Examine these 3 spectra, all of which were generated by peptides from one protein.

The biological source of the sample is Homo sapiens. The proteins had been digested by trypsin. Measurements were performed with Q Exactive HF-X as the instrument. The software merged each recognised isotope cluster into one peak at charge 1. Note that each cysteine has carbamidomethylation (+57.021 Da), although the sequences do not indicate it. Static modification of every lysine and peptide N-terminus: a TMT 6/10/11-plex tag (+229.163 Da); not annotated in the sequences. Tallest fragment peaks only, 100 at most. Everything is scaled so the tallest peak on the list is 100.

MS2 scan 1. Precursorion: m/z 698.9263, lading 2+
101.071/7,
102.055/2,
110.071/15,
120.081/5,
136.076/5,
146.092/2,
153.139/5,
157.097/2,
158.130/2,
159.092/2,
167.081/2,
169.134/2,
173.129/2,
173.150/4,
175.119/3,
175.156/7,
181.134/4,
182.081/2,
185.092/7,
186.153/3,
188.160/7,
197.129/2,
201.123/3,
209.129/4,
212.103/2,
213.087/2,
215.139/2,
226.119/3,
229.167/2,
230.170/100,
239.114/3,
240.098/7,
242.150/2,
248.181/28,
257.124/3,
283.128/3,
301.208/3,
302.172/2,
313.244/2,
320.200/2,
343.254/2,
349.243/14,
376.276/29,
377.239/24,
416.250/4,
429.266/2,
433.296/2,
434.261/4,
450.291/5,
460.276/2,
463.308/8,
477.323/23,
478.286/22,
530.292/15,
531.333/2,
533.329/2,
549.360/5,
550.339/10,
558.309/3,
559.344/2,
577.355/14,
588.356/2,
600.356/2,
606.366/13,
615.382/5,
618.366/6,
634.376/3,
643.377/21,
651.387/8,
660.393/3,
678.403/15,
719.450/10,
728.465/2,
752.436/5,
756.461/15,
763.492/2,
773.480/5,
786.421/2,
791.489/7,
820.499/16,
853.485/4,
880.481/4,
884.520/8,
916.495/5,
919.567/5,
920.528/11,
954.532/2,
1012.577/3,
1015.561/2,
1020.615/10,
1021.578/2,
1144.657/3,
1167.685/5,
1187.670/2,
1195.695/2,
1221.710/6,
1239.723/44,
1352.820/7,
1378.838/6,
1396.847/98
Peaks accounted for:
E immonium	102.055
F immonium	120.081
tag ion	230.170
internal-TVT	302.172
a1	349.243
y1	376.276
b1	377.239
a2	450.291
b2-H2O	460.276
y2	477.323
b2	478.286
a3	549.360
b3-H2O	559.344
b3	577.355
y3-H2O	588.356
y3	606.366
b4-H2O	660.393
b4	678.403
y4	719.450
a5	763.492
b5-H2O	773.480
b5	791.489
y5	820.499
y6	919.567
b6	920.528
y7	1020.615
b7	1021.578
parent	1396.847
Rank 1: FTVTLETK
P(correct): 99%

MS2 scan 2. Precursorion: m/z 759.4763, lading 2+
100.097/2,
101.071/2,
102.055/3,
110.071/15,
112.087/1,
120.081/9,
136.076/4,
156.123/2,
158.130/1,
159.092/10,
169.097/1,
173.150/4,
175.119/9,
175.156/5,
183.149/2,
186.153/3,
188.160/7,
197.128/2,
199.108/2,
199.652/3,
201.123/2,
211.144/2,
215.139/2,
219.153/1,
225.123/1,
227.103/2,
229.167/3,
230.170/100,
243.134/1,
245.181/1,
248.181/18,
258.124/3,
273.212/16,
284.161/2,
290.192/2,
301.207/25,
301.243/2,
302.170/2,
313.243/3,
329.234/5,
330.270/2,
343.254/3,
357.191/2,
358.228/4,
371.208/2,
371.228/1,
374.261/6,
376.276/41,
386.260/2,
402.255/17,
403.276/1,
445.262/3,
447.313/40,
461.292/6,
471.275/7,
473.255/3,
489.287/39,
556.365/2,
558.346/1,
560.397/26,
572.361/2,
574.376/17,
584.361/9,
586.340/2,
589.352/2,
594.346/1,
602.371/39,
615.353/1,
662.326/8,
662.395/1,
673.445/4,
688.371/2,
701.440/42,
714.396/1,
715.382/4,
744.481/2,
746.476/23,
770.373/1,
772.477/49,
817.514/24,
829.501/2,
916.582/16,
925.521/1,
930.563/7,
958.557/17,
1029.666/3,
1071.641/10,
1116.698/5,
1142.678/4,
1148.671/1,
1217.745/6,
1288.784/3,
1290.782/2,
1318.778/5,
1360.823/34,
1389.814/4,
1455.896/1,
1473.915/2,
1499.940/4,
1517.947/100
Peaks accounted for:
W immonium	159.092
internal-SI	201.123
tag ion	230.170
internal-AW	258.124
a1	273.212
internal-TSI-H2O	284.161
b1	301.207
internal-TSI	302.170
internal-VAW	357.191
internal-AWL	371.208
internal-SIVA	371.228
a2	374.261
y1	376.276
b2	402.255
y2	447.313
a3	461.292
b3-H2O	471.275
b3	489.287
y3	560.397
a4	574.376
b4-H2O	584.361
b4	602.371
a5	673.445
b5	701.440
a6	744.481
y4	746.476
b6	772.477
y5	817.514
y6	916.582
a7	930.563
b7	958.557
y7	1029.666
b8	1071.641
y8	1116.698
b9	1142.678
y9	1217.745
parent	1517.947
Rank 1: ATSIVAWLAK
P(correct): 99%

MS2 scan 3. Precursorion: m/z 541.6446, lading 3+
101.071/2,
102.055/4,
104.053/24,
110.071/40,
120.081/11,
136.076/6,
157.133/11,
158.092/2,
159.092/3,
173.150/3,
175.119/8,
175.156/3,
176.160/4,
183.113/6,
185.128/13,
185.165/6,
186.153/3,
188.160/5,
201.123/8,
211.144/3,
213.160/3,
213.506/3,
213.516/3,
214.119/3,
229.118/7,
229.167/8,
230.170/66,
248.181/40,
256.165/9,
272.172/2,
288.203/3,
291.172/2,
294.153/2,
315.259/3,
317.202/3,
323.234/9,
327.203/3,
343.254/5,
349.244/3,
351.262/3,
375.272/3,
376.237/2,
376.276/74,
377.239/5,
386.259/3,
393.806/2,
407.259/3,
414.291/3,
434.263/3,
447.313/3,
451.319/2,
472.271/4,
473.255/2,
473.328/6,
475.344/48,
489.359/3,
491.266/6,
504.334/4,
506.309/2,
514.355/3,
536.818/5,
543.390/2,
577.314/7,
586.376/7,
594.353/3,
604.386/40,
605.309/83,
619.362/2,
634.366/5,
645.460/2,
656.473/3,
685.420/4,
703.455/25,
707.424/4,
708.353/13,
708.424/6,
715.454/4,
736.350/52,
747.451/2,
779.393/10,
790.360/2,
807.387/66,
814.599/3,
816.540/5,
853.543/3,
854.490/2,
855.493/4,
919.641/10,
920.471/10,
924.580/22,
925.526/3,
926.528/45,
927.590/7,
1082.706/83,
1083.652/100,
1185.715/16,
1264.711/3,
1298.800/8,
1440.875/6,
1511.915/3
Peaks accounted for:
E immonium	102.055
M immonium	104.053
tag ion	230.170
b1	317.202
a2	376.237
y1	376.276
b3-H2O	473.255
y2	475.344
b3	491.266
a4	577.314
y3-H2O	586.376
y3	604.386
b4	605.309
y4	703.455
a5	708.353
b5	736.350
a6	779.393
b6-NH3	790.360
b6	807.387
y5	816.540
b7	920.471
Rank 1: SSSNMAIVEVK
P(correct): 99%

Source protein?
Alpha-2-macroglobulin-like protein 1 (A2ML1, A8K2U0).

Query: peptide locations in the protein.
FTVTLETK (52-59), ATSIVAWLAK (1218-1227), SSSNMAIVEVK (1360-1370).

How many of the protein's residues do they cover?
Coverage = 29/1454 residues = 2%.